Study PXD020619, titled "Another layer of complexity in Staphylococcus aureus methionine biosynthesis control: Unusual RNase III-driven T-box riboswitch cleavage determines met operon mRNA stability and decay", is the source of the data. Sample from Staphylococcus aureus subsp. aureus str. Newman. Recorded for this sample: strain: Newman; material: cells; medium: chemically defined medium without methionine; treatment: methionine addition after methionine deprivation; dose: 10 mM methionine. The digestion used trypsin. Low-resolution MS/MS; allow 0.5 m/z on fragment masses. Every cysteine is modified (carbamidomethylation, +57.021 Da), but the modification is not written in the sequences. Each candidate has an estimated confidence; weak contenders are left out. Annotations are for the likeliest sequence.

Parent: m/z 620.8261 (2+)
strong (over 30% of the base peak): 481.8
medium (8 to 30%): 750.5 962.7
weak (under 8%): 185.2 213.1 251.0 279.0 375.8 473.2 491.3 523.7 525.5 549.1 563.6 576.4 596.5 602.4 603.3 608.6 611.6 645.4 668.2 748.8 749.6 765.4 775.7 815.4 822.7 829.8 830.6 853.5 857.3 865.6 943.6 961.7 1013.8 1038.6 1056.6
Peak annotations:
750.5: y6
375.8: y6^2
865.6: y7 +D
962.7: y8 +P
481.8: y8^2
563.6: y9^2 +Y
279.0: b2 +DY
830.6: b7
251.0: a2
Best candidate: DYPDPELLIR(+10.01)
How sure: near certain
PTMs: a heavy SILAC label on R10; Molecular formula: C50[13C]6H87N9[15N]4O18; Share of listed intensity explained: 75%; Bonds covered: 5 of 9; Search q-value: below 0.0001; Protein: Isoprenyl transferase (uppS, P60476); Position in protein: 192-201